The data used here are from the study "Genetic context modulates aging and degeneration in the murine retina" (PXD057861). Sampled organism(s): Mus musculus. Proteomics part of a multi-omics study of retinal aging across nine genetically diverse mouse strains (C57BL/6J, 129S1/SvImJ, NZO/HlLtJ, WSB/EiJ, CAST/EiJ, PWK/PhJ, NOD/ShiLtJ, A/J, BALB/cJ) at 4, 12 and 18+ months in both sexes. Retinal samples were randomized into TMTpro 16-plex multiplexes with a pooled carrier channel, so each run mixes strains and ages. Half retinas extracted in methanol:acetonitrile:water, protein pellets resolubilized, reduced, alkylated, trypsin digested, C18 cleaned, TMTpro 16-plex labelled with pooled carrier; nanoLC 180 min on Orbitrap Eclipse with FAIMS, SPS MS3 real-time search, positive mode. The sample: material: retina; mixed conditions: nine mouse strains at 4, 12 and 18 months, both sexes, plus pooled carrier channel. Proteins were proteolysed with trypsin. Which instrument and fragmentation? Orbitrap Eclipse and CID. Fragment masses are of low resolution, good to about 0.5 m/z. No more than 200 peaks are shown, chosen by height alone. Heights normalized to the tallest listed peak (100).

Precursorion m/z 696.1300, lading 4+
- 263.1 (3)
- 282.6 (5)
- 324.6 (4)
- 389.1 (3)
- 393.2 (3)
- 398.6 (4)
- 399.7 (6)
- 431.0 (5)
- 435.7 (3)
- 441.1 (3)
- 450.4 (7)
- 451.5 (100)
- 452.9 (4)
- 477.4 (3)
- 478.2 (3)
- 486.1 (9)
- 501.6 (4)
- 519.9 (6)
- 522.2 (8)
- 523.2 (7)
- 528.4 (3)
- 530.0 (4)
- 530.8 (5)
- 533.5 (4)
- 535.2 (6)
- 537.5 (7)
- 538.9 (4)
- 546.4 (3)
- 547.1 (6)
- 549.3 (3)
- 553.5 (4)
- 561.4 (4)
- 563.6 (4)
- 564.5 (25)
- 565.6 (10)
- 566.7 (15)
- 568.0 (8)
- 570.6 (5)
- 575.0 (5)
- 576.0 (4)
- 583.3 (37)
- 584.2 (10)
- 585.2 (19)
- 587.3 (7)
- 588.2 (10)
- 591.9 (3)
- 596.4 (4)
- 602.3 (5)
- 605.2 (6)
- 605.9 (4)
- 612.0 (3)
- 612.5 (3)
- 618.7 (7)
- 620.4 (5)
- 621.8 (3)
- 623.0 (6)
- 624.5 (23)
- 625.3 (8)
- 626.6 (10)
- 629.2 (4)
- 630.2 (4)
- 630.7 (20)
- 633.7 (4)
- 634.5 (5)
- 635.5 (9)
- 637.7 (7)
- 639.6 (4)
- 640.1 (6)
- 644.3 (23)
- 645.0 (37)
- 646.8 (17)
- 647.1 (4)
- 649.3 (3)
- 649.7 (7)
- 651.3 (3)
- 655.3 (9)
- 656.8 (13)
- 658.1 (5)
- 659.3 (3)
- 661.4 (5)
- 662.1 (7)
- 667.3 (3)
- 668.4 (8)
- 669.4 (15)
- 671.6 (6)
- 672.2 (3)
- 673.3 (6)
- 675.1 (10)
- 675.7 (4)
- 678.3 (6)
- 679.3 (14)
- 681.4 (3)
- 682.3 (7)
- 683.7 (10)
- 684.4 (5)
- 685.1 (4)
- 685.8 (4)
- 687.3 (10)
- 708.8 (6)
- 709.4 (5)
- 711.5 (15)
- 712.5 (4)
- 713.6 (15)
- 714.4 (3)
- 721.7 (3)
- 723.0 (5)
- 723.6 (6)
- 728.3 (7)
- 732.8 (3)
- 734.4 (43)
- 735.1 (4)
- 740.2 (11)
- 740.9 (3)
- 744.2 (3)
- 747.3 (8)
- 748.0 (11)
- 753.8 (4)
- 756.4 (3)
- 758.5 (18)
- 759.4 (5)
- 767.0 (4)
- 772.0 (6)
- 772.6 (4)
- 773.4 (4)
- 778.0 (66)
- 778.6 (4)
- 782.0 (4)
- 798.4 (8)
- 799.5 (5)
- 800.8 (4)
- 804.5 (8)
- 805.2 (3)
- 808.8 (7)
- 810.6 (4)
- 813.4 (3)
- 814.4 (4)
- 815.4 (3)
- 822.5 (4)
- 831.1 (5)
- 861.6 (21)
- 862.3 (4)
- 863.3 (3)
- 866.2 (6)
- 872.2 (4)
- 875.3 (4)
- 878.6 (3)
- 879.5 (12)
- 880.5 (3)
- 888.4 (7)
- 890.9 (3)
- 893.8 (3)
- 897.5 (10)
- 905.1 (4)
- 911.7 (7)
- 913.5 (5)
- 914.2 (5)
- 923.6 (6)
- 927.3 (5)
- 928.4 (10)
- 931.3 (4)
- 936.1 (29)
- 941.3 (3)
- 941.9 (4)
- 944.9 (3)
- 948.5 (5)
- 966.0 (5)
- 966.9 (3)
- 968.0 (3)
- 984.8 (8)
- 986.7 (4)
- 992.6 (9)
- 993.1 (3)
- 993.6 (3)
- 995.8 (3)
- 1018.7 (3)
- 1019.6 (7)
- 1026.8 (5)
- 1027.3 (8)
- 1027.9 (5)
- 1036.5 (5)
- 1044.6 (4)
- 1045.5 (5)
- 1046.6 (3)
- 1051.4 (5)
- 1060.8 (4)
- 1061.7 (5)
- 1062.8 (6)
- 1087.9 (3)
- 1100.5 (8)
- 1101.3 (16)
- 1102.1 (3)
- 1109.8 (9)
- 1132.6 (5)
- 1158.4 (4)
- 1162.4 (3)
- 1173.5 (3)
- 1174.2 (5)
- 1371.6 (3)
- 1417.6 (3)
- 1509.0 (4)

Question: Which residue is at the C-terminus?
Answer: K, that is, lysine.

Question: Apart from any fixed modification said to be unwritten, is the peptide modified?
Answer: Yes, as follows: a TMTpro tag on the N-terminus and a TMTpro tag on K19.

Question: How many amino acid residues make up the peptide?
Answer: The peptide has 19 residues.

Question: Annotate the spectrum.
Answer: 451.5 (y1 +K(tmtpro)), 564.5 (y2 +L), 711.5 (y3 +F), 798.4 (y4 +S), 911.7 (y5 +L), 683.7 (y9^2), 748.0 (y10^2 +E), 804.5 (y11^2 +L), 861.6 (y12^2 +N), 537.5 (b2 +(tmtpro)-TM), 810.6 (b5 +ADS), 897.5 (b6 +S), 644.3 (b9^2 +YNL), 758.5 (b11^2 +EV), 936.1 (b14^2 +QNI), 992.6 (b15^2 +L), 1109.8 (b17^2 +SF), 635.5 (b9-H2O^2), 1100.5 (b17-H2O^2), 879.5 (b13^2 or b6-H2O), 565.6 (y2 M+1), 712.5 (y3 M+1), 799.5 (y4 M+1)

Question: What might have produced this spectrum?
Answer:
1. (tmtpro)-TMADSSYNLEVQNILSFLK(tmtpro) (confidence 99%)

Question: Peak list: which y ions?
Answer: y1, y2, y3, y4, y5, y9, y10, y11 and y12.

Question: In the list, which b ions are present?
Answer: b2, b5, b6, b9, b11, b14, b15 and b17.

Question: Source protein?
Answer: Fermitin family homolog 2 (Fermt2, Q8CIB5), residues 479 to 497.